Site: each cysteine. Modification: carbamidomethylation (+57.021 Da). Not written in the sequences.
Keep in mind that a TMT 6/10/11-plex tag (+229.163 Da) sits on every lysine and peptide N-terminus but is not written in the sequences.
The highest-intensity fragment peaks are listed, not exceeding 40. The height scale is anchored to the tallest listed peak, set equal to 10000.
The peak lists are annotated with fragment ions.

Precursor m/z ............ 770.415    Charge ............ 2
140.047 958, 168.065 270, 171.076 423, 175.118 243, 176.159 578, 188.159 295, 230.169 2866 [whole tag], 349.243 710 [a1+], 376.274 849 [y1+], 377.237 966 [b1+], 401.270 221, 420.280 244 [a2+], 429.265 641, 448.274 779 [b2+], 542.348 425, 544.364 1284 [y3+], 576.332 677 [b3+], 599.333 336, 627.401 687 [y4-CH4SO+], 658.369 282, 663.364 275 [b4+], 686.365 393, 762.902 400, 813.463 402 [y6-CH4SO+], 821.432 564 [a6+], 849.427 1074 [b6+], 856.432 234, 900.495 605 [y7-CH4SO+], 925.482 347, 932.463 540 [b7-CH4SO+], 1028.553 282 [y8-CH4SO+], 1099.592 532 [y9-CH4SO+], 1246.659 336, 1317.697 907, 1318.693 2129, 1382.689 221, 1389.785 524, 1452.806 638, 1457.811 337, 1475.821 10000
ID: FAQSGEM[+15.9949]PAK
Assignment confidence: near certain
PTMs: oxidation on M7
Monoisotopic mass: 1538.8169 Da
Bonds covered: 7 of 9
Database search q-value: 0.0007

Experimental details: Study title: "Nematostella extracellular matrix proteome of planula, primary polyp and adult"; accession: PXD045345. The material is from Nematostella vectensis. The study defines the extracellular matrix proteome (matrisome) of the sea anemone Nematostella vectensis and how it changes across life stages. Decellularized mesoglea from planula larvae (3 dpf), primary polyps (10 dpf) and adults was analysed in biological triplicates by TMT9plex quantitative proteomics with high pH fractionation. Recorded for this sample: material: decellularized mesoglea (extracellular matrix). The proteins had been digested by trypsin. Instrument: Q Exactive.